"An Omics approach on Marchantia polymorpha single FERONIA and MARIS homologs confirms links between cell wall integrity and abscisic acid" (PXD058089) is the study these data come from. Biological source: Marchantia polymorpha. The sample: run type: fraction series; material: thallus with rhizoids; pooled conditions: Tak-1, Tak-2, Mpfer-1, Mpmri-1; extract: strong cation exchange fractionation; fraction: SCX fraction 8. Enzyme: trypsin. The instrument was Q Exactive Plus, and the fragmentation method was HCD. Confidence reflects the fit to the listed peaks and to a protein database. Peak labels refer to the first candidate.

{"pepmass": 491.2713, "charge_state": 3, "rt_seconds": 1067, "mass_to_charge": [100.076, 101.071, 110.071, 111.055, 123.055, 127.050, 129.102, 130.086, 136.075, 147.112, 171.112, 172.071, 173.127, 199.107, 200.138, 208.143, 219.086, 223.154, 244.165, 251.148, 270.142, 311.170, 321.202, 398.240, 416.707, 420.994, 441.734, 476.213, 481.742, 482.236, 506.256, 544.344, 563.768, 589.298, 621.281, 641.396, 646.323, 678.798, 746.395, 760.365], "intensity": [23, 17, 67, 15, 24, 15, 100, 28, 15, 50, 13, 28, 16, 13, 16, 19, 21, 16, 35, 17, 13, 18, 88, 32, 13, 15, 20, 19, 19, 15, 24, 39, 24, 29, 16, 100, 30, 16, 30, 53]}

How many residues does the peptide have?
14 residues long.

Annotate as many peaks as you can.
147.11: y1, 244.17: y2, 544.34: y5, 641.40: y6, 321.20: y6++, 476.21: b4, 589.30: b5, 646.32: b6, 760.37: b7, 129.10: y1-H2O, 130.09: y1-NH3, 171.11: internal-LG, 172.07: internal-GN, 199.11: internal-PT, 200.14: internal-AK, 270.14: internal-APT, 398.24: internal-PTAK

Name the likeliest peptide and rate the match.
KM(+15.99)EALGNAPTAKPK
How sure: 99%